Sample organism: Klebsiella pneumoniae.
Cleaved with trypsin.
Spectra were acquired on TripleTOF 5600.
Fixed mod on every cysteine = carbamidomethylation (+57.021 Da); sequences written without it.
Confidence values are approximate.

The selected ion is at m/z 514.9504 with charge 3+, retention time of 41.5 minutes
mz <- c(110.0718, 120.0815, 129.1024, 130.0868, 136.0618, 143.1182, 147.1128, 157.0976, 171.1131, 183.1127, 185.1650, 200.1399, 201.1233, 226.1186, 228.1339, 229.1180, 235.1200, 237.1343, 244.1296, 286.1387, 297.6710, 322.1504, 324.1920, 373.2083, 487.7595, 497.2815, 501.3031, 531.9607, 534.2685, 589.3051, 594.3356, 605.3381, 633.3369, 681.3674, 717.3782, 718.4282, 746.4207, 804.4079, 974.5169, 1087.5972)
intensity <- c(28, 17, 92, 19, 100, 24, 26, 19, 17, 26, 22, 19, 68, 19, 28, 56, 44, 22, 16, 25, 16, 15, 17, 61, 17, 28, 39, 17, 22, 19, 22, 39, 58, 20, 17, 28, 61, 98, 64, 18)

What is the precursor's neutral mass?
M = (m/z − 1.00728) × 3 = 1541.829 Da.

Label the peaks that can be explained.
{"y7": 804.41, "y1-H2O": 129.10, "y9": 974.52, "y3": 373.21, "y4": 501.30, "b3": 228.13, "y1": 147.11, "int. GVE": 286.14, "y1-NH3": 130.09, "a3": 200.14, "y10": 1087.60, "y9(2+)": 487.76, "y6": 717.38}

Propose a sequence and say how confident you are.
- AGVEVLGISTDKPEK (99%)
Probably mixed in: ERFTVLISPHVNK [z=3] - y4 497.28, b4 534.27, y5 594.34, b5 633.34, y6 681.37, b6 746.42